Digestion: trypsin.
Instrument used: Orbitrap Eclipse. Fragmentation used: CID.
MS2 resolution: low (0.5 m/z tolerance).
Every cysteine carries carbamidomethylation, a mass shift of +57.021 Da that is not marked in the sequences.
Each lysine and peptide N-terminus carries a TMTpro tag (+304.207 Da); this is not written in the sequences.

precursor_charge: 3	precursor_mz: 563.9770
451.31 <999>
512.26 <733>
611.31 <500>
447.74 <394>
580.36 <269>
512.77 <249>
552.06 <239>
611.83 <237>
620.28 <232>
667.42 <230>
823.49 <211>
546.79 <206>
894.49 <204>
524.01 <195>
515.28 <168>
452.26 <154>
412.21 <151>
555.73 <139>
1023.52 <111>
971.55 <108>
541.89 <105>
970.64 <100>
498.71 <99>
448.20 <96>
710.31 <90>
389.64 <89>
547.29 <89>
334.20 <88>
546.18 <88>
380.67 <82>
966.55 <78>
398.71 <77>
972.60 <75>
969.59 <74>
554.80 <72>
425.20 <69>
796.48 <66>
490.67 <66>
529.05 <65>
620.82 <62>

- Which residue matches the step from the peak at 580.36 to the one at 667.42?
  The separation is 87.06, consistent with serine (S) at residue mass 87.03.

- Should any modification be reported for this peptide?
  No, nothing to report.

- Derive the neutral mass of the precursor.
  Subtract 1.00728 from the m/z and multiply the result by 3: 1688.909 Da.

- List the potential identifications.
  FEELAESEK
Chance of being right: 0.99

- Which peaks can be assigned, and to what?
  451.31 y1
512.26 b6^2
447.74 b5^2
580.36 y2
620.28 b8^2 or y8^2
667.42 y3
823.49 b4
894.49 b5
412.21 b4^2
555.73 b7^2 or y7^2
1023.52 b6
710.31 b3
334.20 y3^2
398.71 y4^2
425.20 y5-H2O^2
796.48 y4
490.67 y6^2

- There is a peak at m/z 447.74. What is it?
  m/z 447.74 represents b5^2, namely the first 5 residues (FEELA), charge 2+.

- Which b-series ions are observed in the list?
  b3, b4, b5 and b6.